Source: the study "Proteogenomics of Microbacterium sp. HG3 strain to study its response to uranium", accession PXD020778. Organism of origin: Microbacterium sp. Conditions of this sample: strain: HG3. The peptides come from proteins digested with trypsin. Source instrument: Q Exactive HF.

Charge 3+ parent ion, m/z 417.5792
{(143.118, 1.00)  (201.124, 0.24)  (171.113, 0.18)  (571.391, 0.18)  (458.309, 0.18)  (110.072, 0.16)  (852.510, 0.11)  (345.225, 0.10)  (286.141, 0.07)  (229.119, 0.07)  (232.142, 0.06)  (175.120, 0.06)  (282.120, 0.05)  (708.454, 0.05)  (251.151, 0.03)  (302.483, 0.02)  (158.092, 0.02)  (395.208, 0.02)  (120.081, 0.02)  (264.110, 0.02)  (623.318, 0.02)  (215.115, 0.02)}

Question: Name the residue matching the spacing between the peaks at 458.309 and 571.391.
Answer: The gap equals 113.082 and corresponds to leucine or isoleucine (L/I), which has a residue mass of 113.084.

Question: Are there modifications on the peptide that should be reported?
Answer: No modifications to list.

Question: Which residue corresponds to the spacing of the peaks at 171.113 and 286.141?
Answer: Taking the difference yields 115.028, in agreement with aspartate (D), residue mass 115.027.

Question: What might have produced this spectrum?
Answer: GIDLGSHLLLGR
ID confidence: 0.99

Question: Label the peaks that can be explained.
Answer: 110.072 (imm H), 143.118 (a2), 158.092 (y1-NH3), 171.113 (b2), 175.120 (y1), 201.124 (int ID-CO), 215.115 (y2-NH3), 229.119 (int ID), 232.142 (y2), 251.151 (int HL), 264.110 (int GSH-H2O), 282.120 (int GSH), 286.141 (b3), 345.225 (y3), 395.208 (int LGSH), 458.309 (y4), 571.391 (y5), 708.454 (y6), 852.510 (y8)

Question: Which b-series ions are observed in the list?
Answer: b2 and b3.

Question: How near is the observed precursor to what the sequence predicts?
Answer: The m/z calculates to 417.5787, so the error is +1.2 ppm.

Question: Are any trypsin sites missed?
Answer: None were missed.

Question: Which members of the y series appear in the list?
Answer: y1, y2, y3, y4, y5, y6 and y8.